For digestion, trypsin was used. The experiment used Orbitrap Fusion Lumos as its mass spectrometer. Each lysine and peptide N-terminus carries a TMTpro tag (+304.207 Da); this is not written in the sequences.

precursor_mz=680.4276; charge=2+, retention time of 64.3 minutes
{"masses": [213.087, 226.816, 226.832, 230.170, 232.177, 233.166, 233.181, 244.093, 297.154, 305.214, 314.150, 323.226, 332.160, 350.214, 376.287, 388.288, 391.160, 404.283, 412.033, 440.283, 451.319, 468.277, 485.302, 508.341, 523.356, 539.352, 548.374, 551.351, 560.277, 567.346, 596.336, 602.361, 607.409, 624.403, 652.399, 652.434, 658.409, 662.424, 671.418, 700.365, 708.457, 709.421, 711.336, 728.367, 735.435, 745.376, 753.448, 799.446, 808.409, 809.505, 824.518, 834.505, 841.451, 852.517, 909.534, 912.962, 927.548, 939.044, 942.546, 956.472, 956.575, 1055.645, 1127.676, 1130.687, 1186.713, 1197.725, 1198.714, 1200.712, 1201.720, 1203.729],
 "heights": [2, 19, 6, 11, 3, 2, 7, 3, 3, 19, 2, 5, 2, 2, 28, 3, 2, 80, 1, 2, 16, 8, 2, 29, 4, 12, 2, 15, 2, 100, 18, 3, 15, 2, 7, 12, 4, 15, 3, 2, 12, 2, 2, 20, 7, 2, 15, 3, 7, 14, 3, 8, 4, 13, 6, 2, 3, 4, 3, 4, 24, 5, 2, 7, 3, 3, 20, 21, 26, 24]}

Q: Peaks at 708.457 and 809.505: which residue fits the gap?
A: Gap 101.048: threonine (T), residue mass 101.048.

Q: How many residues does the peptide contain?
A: Length: 7 residues.

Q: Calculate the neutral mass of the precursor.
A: Take the m/z, subtract 1.00728, multiply what remains by 2, and you get 1358.841 Da.

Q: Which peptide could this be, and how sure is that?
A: VFTTVGK
Estimated confidence: 99%

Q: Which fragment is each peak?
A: 305.214 whole tag; 376.287 a1; 404.283 b1; 451.319 y1; 508.341 y2; 523.356 a2; 551.351 b2; 607.409 y3; 624.403 a3; 652.399 b3; 671.418 precursor-H2O 2+; 708.457 y4; 735.435 b4-H2O; 753.448 b4; 809.505 y5; 824.518 a5; 834.505 b5-H2O; 852.517 b5; 909.534 b6; 956.575 y6